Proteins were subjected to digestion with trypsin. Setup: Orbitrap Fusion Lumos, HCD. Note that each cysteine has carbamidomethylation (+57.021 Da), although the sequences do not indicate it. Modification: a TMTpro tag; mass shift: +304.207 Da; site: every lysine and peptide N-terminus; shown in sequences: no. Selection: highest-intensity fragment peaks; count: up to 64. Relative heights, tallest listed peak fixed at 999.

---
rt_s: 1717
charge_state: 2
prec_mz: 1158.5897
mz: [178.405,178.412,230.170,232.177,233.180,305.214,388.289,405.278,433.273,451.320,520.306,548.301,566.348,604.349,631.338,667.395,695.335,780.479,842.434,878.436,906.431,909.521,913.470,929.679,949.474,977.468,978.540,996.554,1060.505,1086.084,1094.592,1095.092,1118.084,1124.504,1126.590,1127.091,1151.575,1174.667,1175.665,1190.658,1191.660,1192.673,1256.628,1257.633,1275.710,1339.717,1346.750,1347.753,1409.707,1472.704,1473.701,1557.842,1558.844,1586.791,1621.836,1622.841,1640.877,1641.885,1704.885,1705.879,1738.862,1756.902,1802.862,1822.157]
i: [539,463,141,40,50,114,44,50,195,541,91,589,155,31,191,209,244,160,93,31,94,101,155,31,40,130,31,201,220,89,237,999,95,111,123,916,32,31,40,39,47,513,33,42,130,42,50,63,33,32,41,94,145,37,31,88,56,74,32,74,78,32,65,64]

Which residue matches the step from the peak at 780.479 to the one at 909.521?
Delta = 129.042; match: glutamate (E) (residue mass 129.043).

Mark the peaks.
intact tag: 305.214
a1: 405.278
b1: 433.273
y1: 451.320
a2: 520.306
b2: 548.301
y2: 566.348
b3-CH4SO: 631.338
y3: 667.395
b3: 695.335
y4: 780.479
b5-CH4SO: 842.434
a5: 878.436
b5: 906.431
y5: 909.521
b6-CH4SO: 913.470
a6: 949.474
b6: 977.468
y6-H2O: 978.540
y6: 996.554
b7-CH4SO: 1060.505
b7: 1124.504
p-CH4SO++: 1126.590
y8-H2O: 1174.667
y8-H2O M+1: 1175.665
y8: 1192.673
b9-CH4SO: 1256.628
b9-CH4SO M+1: 1257.633
y9-CH4SO: 1275.710
y9: 1339.717
y10-CH4SO: 1346.750
y10-CH4SO M+1: 1347.753
b11-CH4SO: 1472.704
b11-CH4SO M+1: 1473.701
y12-CH4SO: 1557.842
y12-CH4SO M+1: 1558.844
y12: 1621.836
y13-CH4SO: 1704.885

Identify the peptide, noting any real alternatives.
1. QDM[Oxidation]PNAM[Oxidation]PVSELTDK [0.99]

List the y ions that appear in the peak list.
y1, y2, y3, y4, y5, y6, y8, y9 and y12.

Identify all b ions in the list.
b1, b2, b3, b5, b6 and b7.

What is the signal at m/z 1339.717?
m/z 1339.717, ion y9, the last 9 residues (MPVSELTDK), charge 1+.